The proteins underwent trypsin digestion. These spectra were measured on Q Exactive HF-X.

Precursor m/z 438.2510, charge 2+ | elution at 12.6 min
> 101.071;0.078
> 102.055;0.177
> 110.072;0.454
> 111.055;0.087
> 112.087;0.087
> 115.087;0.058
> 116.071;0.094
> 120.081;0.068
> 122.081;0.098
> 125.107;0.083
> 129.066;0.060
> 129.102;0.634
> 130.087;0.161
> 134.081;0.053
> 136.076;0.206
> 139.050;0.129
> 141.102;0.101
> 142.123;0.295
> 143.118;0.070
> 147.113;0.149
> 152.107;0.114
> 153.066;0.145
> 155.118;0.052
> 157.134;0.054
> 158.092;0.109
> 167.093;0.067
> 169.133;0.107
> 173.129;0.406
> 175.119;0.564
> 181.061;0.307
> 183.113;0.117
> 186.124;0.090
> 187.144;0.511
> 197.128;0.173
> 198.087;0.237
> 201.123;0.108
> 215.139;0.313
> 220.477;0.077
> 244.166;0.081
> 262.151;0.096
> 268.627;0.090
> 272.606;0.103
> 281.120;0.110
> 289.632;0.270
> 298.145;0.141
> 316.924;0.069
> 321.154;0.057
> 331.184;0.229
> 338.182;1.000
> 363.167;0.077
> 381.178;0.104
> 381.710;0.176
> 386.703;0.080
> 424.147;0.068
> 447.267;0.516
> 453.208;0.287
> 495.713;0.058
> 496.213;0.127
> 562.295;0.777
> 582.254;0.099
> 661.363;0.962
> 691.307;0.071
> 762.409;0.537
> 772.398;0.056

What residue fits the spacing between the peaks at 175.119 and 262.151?
The residue mass of serine (S) is 87.032, which matches the gap of 87.032.

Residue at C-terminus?
R (arginine).

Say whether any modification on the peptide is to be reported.
The answer is yes: carbamidomethylation on K5.

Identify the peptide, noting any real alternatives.
LTVDK(cam)SR (fairly confident)

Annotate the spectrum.
- 112.087: Imm-R-NH3
- 158.092: y_1-NH3
- 175.119: y_1
- 187.144: a_2
- 197.128: b_2-H2O
- 215.139: b_2
- 262.151: y_2
- 331.184: y_5^2
- 381.710: y_6^2
- 447.267: y_3
- 562.295: y_4
- 661.363: y_5
- 762.409: y_6

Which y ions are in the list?
y1, y2, y3, y4, y5 and y6.

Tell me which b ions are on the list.
b2.

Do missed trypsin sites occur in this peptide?
Zero missed sites.